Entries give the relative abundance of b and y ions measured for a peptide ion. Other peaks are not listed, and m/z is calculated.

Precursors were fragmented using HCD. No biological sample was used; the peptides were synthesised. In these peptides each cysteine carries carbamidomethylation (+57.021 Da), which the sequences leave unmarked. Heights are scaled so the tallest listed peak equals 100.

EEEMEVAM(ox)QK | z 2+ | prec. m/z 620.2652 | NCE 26
147.11|8 [y1]
259.09|25 [b2]
275.17|10 [y2]
388.14|21 [b3]
422.21|30 [y3]
426.70|12 [y7²⁺]
491.22|6 [y8²⁺]
493.24|100 [y4]
519.18|5 [b4]
555.74|2 [y9²⁺]
592.31|75 [y5]
648.22|7 [b5]
721.35|74 [y6]
747.29|5 [b6]
818.32|2 [b7]
852.40|42 [y7]
965.36|1 [b8]
981.44|43 [y8]
1093.42|1 [b9]

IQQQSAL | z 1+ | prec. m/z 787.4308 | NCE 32
132.10|6 [y1]
203.14|14 [y2]
242.15|100 [b2]
370.21|55 [b3]
418.23|18 [y4]
498.27|21 [b4]
546.29|16 [y5]
585.30|10 [b5]
656.34|17 [b6]

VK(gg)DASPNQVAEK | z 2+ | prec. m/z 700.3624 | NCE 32
147.11|9 [y1]
276.16|9 [y2]
342.21|9 [b2]
347.19|22 [y3]
446.26|10 [y4]
457.24|9 [b3]
477.74|3 [b8²⁺]
527.27|2 [b9²⁺]
528.28|6 [b4]
574.32|4 [y5]
615.31|11 [b5]
650.83|25 [y11²⁺]
688.36|3 [y6]
785.42|54 [y7]
826.41|2 [b7]
872.45|33 [y8]
943.48|31 [y9]
954.46|6 [b8]
1053.53|4 [b9]
1058.51|100 [y10]
1124.57|2 [b10]
1300.65|2 [y11]

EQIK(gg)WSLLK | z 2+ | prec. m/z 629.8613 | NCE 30
147.11|46 [y1]
258.11|50 [b2]
260.20|34 [y2]
371.19|6 [b3]
373.28|15 [y3]
444.77|9 [y6²⁺]
460.31|57 [y4]
501.31|30 [y7²⁺]
565.34|3 [y8²⁺]
613.33|4 [b4]
646.39|100 [y5]
799.41|2 [b5]
888.53|91 [y6]
999.53|3 [b7]
1001.61|67 [y7]
1112.61|3 [b8]

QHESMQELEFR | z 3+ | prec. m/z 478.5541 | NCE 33
175.12|33 [y1]
241.60|2 [b4²⁺]
266.12|18 [b2]
282.66|5 [y4²⁺]
307.12|2 [b5²⁺]
322.19|100 [y2]
371.15|2 [b6²⁺]
395.17|19 [b3]
451.23|87 [y3]
482.20|39 [b4]
564.31|99 [y4]
613.24|32 [b5]
630.27|9 [b10²⁺]
693.36|92 [y5]
741.30|13 [b6]
821.42|14 [y6]
870.34|9 [b7]

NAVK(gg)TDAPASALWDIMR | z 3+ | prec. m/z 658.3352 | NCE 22
175.12|10 [y1]
186.09|19 [b2]
285.16|22 [b3]
360.68|9 [y5²⁺]
417.22|11 [y6²⁺]
419.24|11 [y3]
456.23|5 [b8²⁺]
496.26|7 [y8²⁺]
527.29|10 [b4]
534.27|28 [y4]
535.27|22 [b10²⁺]
570.79|26 [b11²⁺]
580.30|29 [y10²⁺]
615.82|9 [y11²⁺]
627.33|21 [b12²⁺]
720.35|100 [y5]
814.41|24 [b7]
833.43|39 [y6]
834.42|16 [b15²⁺]
844.92|35 [y14²⁺]
894.46|35 [y15²⁺]
904.47|21 [y7]
929.98|15 [y16²⁺]
982.50|10 [b9]
991.50|15 [y8]
1062.54|8 [y9]
1140.56|14 [b11]